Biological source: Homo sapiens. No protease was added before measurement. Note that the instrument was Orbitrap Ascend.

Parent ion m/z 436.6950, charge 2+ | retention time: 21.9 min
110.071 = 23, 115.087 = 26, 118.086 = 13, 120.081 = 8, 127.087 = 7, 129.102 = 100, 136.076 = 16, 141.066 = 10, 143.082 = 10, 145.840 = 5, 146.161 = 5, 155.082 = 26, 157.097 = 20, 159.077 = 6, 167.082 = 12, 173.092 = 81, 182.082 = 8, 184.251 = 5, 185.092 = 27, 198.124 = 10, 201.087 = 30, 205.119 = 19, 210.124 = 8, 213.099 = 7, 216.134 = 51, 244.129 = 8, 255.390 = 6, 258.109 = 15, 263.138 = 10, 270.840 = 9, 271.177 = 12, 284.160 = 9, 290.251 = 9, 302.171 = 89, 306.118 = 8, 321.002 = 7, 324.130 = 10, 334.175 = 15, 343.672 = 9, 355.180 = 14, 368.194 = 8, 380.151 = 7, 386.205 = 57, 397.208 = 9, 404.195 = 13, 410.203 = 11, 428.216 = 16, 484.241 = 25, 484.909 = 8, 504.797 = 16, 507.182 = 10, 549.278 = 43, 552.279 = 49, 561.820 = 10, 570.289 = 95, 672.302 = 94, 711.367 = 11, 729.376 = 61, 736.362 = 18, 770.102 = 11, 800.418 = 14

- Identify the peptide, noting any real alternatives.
  #1 AEGMSKSY - very likely, 95%

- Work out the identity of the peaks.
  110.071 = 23 ?, 115.087 = 26 ?, 118.086 = 13 ?, 120.081 = 8 ?, 127.087 = 7 ?, 129.102 = 100 ?, 136.076 = 16 imm Y, 141.066 = 10 ?, 143.082 = 10 ?, 145.840 = 5 ?, 146.161 = 5 ?, 155.082 = 26 ?, 157.097 = 20 ?, 159.077 = 6 ?, 167.082 = 12 ?, 173.092 = 81 a2, 182.082 = 8 y1, 184.251 = 5 ?, 185.092 = 27 ?, 198.124 = 10 ?, 201.087 = 30 b2, 205.119 = 19 ?, 210.124 = 8 ?, 213.099 = 7 ?, 216.134 = 51 ?, 244.129 = 8 ?, 255.390 = 6 ?, 258.109 = 15 b3, 263.138 = 10 ?, 270.840 = 9 ?, 271.177 = 12 ?, 284.160 = 9 ?, 290.251 = 9 ?, 302.171 = 89 ?, 306.118 = 8 ?, 321.002 = 7 ?, 324.130 = 10 ?, 334.175 = 15 ?, 343.672 = 9 ?, 355.180 = 14 ?, 368.194 = 8 ?, 380.151 = 7 ?, 386.205 = 57 ?, 397.208 = 9 y3, 404.195 = 13 internal GMSK, 410.203 = 11 ?, 428.216 = 16 ?, 484.241 = 25 y4, 484.909 = 8 ?, 504.797 = 16 ?, 507.182 = 10 ?, 549.278 = 43 ?, 552.279 = 49 ?, 561.820 = 10 ?, 570.289 = 95 ?, 672.302 = 94 y6, 711.367 = 11 ?, 729.376 = 61 ?, 736.362 = 18 ?, 770.102 = 11 ?, 800.418 = 14 ?

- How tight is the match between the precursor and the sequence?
  The m/z calculates to 436.6946, so the error is +1.0 ppm.

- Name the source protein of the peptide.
  E3 ubiquitin-protein ligase ZFP91 (ZFP91, Q96JP5), residues 512 to 519.